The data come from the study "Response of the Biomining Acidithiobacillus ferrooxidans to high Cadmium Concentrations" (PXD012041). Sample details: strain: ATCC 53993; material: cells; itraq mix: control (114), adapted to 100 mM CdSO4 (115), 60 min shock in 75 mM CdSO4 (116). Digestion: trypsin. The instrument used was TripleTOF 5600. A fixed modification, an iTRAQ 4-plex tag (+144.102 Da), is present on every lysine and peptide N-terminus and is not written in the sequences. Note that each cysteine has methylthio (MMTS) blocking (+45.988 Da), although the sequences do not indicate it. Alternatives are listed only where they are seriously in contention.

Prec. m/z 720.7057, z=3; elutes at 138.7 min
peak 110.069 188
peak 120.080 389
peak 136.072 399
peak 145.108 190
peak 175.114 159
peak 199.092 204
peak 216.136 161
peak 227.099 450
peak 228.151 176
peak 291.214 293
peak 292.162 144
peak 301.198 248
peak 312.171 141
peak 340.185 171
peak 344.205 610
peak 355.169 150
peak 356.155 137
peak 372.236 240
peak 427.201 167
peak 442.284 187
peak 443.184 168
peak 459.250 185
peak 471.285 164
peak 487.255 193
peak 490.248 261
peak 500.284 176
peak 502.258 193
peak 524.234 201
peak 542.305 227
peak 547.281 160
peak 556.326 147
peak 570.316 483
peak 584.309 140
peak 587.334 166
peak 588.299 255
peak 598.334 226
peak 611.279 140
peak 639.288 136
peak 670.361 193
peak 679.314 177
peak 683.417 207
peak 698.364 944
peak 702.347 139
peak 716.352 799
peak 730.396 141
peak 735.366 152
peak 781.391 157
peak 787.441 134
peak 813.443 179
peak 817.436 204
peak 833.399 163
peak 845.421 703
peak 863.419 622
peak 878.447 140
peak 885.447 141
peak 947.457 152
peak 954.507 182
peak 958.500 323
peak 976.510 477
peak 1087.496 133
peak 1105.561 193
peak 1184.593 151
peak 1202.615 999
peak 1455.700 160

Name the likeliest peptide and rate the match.
AQPEQFLPEIFPEESVR 0.99

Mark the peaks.
mz,ion
716.352,y6
863.419,y7
976.510,y8
1105.561,y9
1202.615,y10
344.205,b2
698.364,b5
845.421,b6
958.500,b7
1184.593,b9
670.361,a5
340.185,int. LPE
487.255,int. FLPE
584.309,int. PEIFP
120.080,imm. F
145.108,tag ion

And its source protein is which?
Hsp33 family molecular chaperone HslO (DN052_01320, A0A2W1K4H3), residues 195 to 211.